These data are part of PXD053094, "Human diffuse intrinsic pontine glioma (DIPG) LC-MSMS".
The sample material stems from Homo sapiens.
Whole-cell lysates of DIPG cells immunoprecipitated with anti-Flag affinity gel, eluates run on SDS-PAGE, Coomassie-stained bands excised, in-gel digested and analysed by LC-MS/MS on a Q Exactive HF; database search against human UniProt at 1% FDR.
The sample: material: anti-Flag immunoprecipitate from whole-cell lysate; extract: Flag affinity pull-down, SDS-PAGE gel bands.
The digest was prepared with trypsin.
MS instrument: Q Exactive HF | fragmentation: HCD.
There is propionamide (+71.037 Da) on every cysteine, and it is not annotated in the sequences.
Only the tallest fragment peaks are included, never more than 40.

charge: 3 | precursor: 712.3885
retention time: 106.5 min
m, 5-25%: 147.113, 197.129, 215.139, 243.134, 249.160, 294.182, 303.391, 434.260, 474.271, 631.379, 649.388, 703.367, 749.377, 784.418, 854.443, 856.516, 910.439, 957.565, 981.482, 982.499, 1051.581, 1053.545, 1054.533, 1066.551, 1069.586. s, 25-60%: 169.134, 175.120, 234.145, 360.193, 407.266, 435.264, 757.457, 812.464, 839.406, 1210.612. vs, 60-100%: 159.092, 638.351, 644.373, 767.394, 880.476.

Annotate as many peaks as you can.
147.113 is y1 +K; 234.145 is y2 +S; 434.260 is y4 +SL; 638.351 is y6 +GF; 767.394 is y7 +E; 880.476 is y8 +I; 1066.551 is y9 +W; 1210.612 is y11 +GS; 649.388 is b6; 812.464 is b7 +Y; 1069.586 is b10 +LGS; 749.377 is y7-H2O; 784.418 is y14-H2O^2; 435.264 is b4-H2O; 631.379 is b6-H2O; 1051.581 is b10-H2O; 169.134 is PV-CO internal; 197.129 is PV internal; 215.139 is IE-CO internal; 243.134 is IE internal; 360.193 is PVY internal; 159.092 is immonium W

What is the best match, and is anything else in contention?
1) EPLLPVYLGSWIEGFSLSK | near certain, 98%

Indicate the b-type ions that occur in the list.
b6, b7 and b10.